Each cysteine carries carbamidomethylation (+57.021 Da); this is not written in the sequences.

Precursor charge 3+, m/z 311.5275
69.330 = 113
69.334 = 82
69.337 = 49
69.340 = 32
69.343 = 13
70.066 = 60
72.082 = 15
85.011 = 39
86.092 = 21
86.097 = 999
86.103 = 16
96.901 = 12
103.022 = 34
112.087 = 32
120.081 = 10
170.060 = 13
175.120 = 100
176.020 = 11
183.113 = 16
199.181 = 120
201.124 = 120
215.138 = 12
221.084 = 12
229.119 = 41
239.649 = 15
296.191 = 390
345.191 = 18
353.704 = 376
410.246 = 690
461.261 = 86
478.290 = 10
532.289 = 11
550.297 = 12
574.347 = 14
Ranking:
  LLDIFRR (90%)
  ILDIFRR (10%)
The I/L forms fit the peaks equally well.
PTMs: none
Elemental formula: C43H73N13O10
Precursor error: +0.4 ppm
Share of listed intensity explained: 84%
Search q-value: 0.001
Neutral mass: 931.561 Da
Fragment ions (top candidate):
69.330 = 113 unknown
69.334 = 82 unknown
69.337 = 49 unknown
69.340 = 32 unknown
69.343 = 13 unknown
70.066 = 60 unknown
72.082 = 15 unknown
85.011 = 39 unknown
86.092 = 21 unknown
86.097 = 999 imm(L/I)
86.103 = 16 unknown
96.901 = 12 unknown
103.022 = 34 unknown
112.087 = 32 imm(R-NH3)
120.081 = 10 imm(F)
170.060 = 13 unknown
175.120 = 100 y1
176.020 = 11 unknown
183.113 = 16 unknown
199.181 = 120 a2
201.124 = 120 int. LD-CO
215.138 = 12 unknown
221.084 = 12 unknown
229.119 = 41 int. LD
239.649 = 15 y3++
296.191 = 390 y4++
345.191 = 18 y5-NH3++
353.704 = 376 y5++
410.246 = 690 y6++
461.261 = 86 y3-NH3
478.290 = 10 y3
532.289 = 11 int. DIFR
550.297 = 12 unknown
574.347 = 14 y4-NH3

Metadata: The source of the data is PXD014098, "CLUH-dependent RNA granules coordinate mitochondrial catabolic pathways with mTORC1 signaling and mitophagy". The sample comes from Mus musculus. Proteins extracted in 4% SDS, acetone precipitated, reduced/alkylated, LysC/trypsin digested, SDB-RPS StageTip desalted; Easy nLC 1000 with 50 cm C18 column, 240 min gradient, Q Exactive Plus DDA top10 HCD; MaxQuant LFQ. Experimental condition: material: primary hepatocytes; genotype: liver-specific Cluh knockout. Proteins were cut into peptides with trypsin. Precursors were fragmented using HCD.